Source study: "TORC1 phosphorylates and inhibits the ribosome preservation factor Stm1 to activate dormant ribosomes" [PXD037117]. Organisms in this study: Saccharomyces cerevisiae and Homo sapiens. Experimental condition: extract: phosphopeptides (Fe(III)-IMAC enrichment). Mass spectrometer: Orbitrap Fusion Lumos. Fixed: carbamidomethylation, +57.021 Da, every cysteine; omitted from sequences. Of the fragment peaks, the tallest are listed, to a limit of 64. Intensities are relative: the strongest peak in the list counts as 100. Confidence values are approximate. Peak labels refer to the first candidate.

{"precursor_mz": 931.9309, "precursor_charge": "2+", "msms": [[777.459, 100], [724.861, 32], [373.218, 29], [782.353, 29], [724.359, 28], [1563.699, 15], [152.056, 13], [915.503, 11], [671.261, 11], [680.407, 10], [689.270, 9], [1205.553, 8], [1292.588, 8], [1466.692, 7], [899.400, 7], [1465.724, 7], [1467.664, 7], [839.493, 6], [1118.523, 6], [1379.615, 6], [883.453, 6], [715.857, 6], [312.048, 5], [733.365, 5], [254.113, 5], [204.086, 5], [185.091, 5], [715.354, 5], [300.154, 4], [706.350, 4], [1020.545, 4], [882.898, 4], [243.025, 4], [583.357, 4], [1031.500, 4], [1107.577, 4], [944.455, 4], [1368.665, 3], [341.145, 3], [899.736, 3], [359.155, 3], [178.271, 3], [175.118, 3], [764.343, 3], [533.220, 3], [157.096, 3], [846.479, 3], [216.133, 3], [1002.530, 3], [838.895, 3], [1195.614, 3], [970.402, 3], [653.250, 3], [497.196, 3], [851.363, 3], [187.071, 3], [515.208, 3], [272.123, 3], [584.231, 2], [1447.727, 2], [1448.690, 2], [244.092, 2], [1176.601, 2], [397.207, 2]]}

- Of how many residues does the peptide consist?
  It has 18 residues.

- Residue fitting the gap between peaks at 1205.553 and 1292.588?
  A residue mass of 87.032, that of serine (S), matches the observed gap of 87.035.

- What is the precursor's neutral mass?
  First m/z − 1.00728, then × 2: 1861.847 Da.

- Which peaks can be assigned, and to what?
  175.118 -> y1 +R; 373.218 -> y3 +PT; 583.357 -> y5 +PL; 680.407 -> y6 +P; 777.459 -> y7 +P; 944.455 -> y8 +S(+79.97); 1118.523 -> y10 +SS; 1205.553 -> y11 +S; 1292.588 -> y12 +S; 1379.615 -> y13 +S; 1563.699 -> y15 +PS; 782.353 -> y15(2+); 838.895 -> y16(2+) +I; 187.071 -> b2 +AD; 300.154 -> b3 +I; 397.207 -> b4 +P; 846.479 -> y8-H3PO4; 1020.545 -> y10-H3PO4; 1107.577 -> y11-H3PO4; 1368.665 -> y14-H3PO4; 1465.724 -> y15-H3PO4; 733.365 -> y15-H3PO4(2+); 157.096 -> PS-CO internal; 185.091 -> PS internal; 254.113 -> PSS-H2O internal; 272.123 -> PSS internal; 359.155 -> PSSS internal; 533.220 -> PSSSSS internal

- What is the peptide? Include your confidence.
  ADIPSSSSSSS(+79.97)PPPLPTR
Confidence: secure